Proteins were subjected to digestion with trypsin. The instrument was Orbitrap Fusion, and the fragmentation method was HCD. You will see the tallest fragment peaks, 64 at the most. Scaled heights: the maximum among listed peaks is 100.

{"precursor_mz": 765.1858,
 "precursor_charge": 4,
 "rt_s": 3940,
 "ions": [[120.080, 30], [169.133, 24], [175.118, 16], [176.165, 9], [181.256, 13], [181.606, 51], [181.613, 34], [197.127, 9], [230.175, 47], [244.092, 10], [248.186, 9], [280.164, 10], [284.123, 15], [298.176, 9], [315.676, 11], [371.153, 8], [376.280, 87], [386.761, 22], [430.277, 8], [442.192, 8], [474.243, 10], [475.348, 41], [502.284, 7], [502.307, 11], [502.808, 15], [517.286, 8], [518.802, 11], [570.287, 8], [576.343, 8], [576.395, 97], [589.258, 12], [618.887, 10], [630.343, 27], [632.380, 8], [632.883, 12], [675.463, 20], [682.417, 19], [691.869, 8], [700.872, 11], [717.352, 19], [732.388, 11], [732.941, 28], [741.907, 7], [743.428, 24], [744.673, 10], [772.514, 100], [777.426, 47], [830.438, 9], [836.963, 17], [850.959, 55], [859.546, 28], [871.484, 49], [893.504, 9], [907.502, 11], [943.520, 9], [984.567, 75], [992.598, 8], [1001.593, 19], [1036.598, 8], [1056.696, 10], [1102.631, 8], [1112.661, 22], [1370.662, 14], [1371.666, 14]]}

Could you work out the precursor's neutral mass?
It comes to 3056.714 Da, via (m/z − 1.00728) × 4.

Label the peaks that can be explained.
120.080 immonium F; 169.133 internal PV-CO; 197.127 internal PV; 244.092 internal NE; 280.164 internal PVT-H2O; 284.123 internal PGE; 298.176 internal PVT; 376.280 y(1); 386.761 y(5)^2; 430.277 y(6)^2; 442.192 internal PGESA; 475.348 y(2); 576.395 y(3); 589.258 internal PGESAF; 675.463 y(4); 741.907 b(12)^2; 772.514 y(5); 777.426 b(13)^2; 850.959 b(14)^2; 859.546 y(6); 907.502 b(15)^2; 1102.631 y(8); 1112.661 b(8)

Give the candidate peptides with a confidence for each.
GSQQLQLK(tmt)PGESAFIAANESPVTVK(tmt) (99%)

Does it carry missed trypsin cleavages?
No missed sites.